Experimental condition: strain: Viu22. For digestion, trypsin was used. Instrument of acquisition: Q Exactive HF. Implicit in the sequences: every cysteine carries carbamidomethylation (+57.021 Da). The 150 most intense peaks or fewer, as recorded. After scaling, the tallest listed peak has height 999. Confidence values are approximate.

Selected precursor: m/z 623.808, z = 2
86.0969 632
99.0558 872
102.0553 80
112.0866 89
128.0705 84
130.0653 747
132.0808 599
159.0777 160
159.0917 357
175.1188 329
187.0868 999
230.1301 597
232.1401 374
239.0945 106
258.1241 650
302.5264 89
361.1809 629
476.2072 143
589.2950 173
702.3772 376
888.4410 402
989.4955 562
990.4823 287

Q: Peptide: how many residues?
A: 11 residues.

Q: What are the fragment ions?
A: 175.1188 y1 +R | 232.1401 y2 +G | 361.1809 y3 +E | 476.2072 y4 +D | 589.2950 y5 +L | 702.3772 y6 +L | 888.4410 y8 +GE | 989.4955 y9 +T | 258.1241 b2 +AW | 230.1301 a2 | 159.0777 int. TG | 86.0969 imm. L/I | 102.0553 imm. E | 112.0866 imm. R-NH3 | 159.0917 imm. W

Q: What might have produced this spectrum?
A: AWTGELLDEGR, probability 99%